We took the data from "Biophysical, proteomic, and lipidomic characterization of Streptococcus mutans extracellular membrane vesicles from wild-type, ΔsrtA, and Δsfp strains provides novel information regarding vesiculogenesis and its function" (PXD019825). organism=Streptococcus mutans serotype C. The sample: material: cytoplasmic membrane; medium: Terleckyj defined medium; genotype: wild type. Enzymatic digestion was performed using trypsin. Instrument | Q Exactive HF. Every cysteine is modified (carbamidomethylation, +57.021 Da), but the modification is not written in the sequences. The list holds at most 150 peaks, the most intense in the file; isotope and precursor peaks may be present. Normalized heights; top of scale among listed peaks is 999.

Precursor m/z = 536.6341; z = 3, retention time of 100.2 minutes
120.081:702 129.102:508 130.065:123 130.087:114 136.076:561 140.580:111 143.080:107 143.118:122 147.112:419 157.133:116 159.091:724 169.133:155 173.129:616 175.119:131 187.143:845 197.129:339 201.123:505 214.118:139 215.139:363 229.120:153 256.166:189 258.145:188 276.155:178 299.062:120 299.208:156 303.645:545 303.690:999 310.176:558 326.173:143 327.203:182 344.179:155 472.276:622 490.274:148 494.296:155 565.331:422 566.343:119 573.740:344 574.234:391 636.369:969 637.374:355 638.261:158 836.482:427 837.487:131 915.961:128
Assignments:
636.369: y_6
187.143: a_2
136.076: Imm-Y
310.176: y_2
129.102: y_1-H2O
836.482: y_8
565.331: y_5
147.112: y_1
215.139: b_2
637.374: y_6 13C
197.129: b_2-H2O
256.166: IAA internal
327.203: IAAA internal
344.179: b_3
494.296: y_4
326.173: b_3-H2O
214.118: AAA internal
837.487: y_8 13C
130.087: y_1-NH3
Peptide: TLEVESLSIAAAIYK
Match probability: 99%
Molecular formula: C73H122N16O24
Mass error: -0.8 ppm
Explained intensity: 48%
Bond coverage: 8 of 14
Species: Streptococcus mutans
Observed mass: 1606.880 Da
Residues whose order the peaks leave open: T1-L2, V4-L7, S8-I9, A12-I13